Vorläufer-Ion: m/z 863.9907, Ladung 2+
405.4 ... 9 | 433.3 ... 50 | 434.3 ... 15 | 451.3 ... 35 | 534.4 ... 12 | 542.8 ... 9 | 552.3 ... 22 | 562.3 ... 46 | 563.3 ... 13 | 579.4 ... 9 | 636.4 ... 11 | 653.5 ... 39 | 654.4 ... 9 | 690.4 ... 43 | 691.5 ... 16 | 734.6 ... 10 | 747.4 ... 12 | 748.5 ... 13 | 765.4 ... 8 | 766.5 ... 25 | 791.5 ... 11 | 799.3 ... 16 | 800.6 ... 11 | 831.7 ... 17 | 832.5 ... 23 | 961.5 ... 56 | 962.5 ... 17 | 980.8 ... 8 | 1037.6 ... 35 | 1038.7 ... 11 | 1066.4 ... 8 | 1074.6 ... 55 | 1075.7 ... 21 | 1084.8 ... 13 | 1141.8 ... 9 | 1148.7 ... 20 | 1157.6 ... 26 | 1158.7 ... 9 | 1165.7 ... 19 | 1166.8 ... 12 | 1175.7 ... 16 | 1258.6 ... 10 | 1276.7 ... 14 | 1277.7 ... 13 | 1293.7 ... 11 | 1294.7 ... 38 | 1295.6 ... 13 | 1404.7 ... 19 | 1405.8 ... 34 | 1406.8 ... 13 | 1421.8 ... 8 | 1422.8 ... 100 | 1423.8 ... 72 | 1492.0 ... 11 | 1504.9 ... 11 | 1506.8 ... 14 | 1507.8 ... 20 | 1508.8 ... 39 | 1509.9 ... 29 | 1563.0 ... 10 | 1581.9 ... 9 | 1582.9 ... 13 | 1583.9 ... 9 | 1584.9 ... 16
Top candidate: (itraq8)-QEQGDVLTTK(itraq8) - 99%
Modified residues: an iTRAQ 8-plex tag on the N-terminus and an iTRAQ 8-plex tag on K10
Theoretical neutral mass: 1725.9722 Da
Precursor error: -3.1 ppm
Intensity explained: 54%
Bond coverage: 8 of 9
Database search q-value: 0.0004
Source protein: Sortilin-related VPS10 domain containing receptor 2 (Sorcs2, D3ZW09)
Order not shown by the fragments: D5-V6
Interpreted peaks: b(6) at 961.5, b(7) at 1074.6, b(1) at 433.3, b(2) at 562.3, b(3) at 690.4, y(3) at 653.5, y(9) at 1294.7, y(1) at 451.3, y(7) at 1037.6, b(8)-H2O at 1157.6, y(4) at 766.5, y(2) at 552.3, b(7) 13C at 1075.7, y(8)-NH3 at 1148.7, y(8) at 1165.7, b(6) 13C at 962.5, b(3) 13C at 691.5, b(8) at 1175.7, b(9) at 1276.7, b(2) 13C at 563.3, y(4)-H2O at 748.5, y(9) 13C at 1295.6, a(2) or y(2)-H2O at 534.4, b(4) at 747.4, y(8) 13C at 1166.8, y(7) 13C at 1038.7, y(3)-NH3 at 636.4, b(9)-H2O at 1258.6, a(1) at 405.4, y(3) 13C at 654.4, y(6) at 980.8

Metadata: Origin (species): Rattus rattus. Sample conditions: material: INS-1E insulinoma cells; strain: INS-1E. Proteins were subjected to digestion with trypsin. Fragmentation was carried out by CID, with LTQ Orbitrap Velos as the instrument. Fragments were measured at unit resolution, so match them within 0.5 m/z.